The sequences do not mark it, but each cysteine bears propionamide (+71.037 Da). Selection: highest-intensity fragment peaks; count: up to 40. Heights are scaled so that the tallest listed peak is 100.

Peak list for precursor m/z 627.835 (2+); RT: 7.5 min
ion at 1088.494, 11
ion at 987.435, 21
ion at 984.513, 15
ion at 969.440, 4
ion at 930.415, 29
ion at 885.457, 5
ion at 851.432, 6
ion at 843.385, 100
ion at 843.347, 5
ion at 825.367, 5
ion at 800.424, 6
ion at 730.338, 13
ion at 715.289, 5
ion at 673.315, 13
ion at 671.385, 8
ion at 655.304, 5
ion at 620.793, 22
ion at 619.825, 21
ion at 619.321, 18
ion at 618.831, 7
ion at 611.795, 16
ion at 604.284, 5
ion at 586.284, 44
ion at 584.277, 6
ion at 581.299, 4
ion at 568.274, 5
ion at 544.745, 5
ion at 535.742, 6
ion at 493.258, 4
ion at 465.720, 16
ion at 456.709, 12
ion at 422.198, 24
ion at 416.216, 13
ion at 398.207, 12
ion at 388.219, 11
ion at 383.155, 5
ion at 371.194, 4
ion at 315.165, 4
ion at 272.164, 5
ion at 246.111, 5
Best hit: NRPSEGPLQTR, 0.80 or something else, 0.20
Marked peaks:
- b5, 584.277
- prec-H2O 2+, 618.831
- prec-NH3 2+, 619.321
- prec-NH3 2+ isotope, 619.825
- y6, 671.385
- y7, 800.424
- b8, 851.432
- y9, 984.513

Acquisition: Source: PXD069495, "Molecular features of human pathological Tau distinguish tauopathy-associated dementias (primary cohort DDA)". Species: Homo sapiens. Sample details: material: cerebral cortex; clinical group: Alzheimer disease; extract: sarkosyl-insoluble fraction. The peptides result from digestion with trypsin. Tandem mass spectra were obtained on timsTOF Pro.